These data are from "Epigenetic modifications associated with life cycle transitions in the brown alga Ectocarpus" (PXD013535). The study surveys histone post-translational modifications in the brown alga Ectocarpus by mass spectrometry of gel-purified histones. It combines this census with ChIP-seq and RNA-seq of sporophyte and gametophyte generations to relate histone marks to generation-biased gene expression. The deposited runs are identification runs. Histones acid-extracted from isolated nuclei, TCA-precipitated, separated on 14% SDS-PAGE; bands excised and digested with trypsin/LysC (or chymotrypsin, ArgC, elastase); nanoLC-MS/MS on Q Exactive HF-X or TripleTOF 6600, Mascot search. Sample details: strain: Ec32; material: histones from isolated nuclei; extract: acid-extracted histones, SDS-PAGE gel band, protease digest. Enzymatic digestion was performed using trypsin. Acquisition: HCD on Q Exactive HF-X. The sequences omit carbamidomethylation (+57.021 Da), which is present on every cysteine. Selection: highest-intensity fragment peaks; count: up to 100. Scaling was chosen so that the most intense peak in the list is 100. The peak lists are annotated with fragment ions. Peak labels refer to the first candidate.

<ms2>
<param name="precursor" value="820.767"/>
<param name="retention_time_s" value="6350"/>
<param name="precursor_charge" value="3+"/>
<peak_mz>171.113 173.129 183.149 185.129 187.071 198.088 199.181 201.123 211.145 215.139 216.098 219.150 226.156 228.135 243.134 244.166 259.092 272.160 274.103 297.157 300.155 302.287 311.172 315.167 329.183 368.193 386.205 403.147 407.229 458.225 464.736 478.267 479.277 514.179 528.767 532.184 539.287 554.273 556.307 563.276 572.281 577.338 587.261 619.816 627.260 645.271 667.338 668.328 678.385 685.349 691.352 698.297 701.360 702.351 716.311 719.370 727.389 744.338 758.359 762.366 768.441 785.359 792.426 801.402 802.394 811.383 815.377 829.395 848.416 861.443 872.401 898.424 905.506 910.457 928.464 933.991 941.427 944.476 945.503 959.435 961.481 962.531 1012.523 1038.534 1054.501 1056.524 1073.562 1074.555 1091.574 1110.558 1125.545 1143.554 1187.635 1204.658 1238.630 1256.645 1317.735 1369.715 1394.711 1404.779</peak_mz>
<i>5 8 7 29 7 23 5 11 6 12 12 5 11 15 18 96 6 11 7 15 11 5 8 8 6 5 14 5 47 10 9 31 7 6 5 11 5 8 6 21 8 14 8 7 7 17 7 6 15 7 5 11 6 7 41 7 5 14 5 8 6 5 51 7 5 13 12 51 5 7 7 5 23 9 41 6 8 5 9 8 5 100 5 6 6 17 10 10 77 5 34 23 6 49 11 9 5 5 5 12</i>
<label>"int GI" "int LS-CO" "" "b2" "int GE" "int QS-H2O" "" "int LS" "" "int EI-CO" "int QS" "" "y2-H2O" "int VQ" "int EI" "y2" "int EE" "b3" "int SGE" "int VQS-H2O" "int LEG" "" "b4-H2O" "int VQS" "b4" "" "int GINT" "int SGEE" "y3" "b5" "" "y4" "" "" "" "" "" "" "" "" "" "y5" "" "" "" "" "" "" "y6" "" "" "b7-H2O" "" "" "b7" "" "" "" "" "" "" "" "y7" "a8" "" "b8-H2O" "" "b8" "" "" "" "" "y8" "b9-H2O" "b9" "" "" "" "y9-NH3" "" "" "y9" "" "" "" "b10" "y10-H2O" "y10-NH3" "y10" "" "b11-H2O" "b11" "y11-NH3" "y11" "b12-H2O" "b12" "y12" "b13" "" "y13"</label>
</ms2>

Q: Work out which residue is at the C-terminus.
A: K, lysine.

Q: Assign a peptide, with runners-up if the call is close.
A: ALSGEEEIVQSLLEGINTVAYPK, 0.99

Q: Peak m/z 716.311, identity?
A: The signal at m/z 716.311 corresponds to b7, namely the first 7 residues (ALSGEEE), charge 1+.

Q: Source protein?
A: Uncharacterized protein (Esi_0032_0001, D7FWZ9), residues 206 to 228.